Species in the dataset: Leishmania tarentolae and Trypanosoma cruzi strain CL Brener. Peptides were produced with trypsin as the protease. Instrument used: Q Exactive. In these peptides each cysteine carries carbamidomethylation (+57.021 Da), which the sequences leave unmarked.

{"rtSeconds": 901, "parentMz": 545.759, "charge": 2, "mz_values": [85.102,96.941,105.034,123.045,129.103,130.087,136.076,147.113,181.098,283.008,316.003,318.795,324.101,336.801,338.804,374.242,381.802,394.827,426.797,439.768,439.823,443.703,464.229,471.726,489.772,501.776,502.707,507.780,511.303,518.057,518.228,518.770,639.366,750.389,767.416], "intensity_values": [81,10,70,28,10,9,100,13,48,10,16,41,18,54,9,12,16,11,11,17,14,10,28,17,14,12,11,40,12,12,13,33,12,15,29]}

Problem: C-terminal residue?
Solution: Lysine, i.e. K.

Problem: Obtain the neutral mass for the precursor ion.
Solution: 1089.503 Da, from (m/z − 1.00728) × 2.

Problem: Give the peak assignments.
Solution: 147.11 -> y1 +K | 374.24 -> y3 +NL | 511.30 -> y4 +H | 639.37 -> y5 +Q | 767.42 -> y6 +Q | 464.23 -> y7 2+ +C | 324.10 -> b2 +YC | 129.10 -> y1-H2O | 130.09 -> y1-NH3 | 750.39 -> y6-NH3 | 136.08 -> imm Y

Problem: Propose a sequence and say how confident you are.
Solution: YCQQHNLK, very strong